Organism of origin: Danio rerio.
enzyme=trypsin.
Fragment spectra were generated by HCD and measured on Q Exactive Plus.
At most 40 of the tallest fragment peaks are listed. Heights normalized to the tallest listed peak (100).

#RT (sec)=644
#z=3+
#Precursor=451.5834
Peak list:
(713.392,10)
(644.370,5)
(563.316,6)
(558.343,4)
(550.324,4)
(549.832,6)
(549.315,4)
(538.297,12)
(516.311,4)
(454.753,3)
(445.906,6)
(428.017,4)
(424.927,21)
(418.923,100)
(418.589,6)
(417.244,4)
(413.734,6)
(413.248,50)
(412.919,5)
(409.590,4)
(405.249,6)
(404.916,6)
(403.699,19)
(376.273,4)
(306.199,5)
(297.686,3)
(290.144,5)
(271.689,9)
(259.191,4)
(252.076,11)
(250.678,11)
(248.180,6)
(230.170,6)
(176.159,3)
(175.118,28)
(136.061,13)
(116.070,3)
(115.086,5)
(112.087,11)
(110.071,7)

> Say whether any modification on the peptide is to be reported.
Yes. The peptide carries the following: a TMT 6/10/11-plex tag on the N-terminus and phosphorylation on S3.

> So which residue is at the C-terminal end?
It is arginine (R).

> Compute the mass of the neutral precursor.
In daltons, 1351.728, from (m/z − 1.00728) × 3.

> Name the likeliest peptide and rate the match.
[TMT6plex]-RRS[Phospho]QVIER (99%)

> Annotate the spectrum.
y1 +R	175.12
y3 +IE	417.24
y4 +V	516.31
y5 +Q	644.37
b2^2 +[TMT6plex]-RR	271.69
y6-H3PO4	713.39
b3-H3PO4^2	306.20
precursor-H3PO4^3	418.92
precursor-NH3^3	445.91
Imm-R-NH3	112.09
tag ion	230.17

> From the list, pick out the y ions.
y1, y3, y4 and y5.

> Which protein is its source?
Myosin phosphatase Rho-interacting protein isoform X1 (si:ch73-103b11.2, A0A8M2B9V7), residues 456 to 463.

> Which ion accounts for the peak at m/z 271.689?
That peak, m/z 271.689, is b2^2: the first 2 residues (RR), charge 2+.